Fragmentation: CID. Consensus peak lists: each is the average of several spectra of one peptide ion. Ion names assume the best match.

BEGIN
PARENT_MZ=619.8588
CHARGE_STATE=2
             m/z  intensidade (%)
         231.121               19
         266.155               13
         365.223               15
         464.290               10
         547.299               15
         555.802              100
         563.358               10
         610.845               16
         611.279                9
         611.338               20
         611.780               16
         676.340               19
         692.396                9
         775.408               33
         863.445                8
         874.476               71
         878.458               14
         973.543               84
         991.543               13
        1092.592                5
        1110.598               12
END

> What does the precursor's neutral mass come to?
1237.703 Da, which is the difference m/z − 1.00728 multiplied by 2.

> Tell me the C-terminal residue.
Residue: lysine (K).

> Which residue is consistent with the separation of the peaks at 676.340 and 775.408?
The interval measures 99.068 and matches valine (V), residue mass 99.068.

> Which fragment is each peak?
555.802 -> y10++, 973.543 -> y9, 874.476 -> y8, 775.408 -> y7, 611.338 -> precursor-NH3++, 676.340 -> y6, 610.845 -> precursor-H2O++, 365.223 -> b3, 547.299 -> y5, 878.458 -> b8, 266.155 -> b2, 991.543 -> b9, 1110.598 -> y10, 464.290 -> b4, 563.358 -> b5, 692.396 -> b6, 1092.592 -> b10

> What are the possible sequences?
KHVVVEGELTK (prob. 0.99)

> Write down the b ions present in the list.
b2, b3, b4, b5, b6, b8, b9 and b10.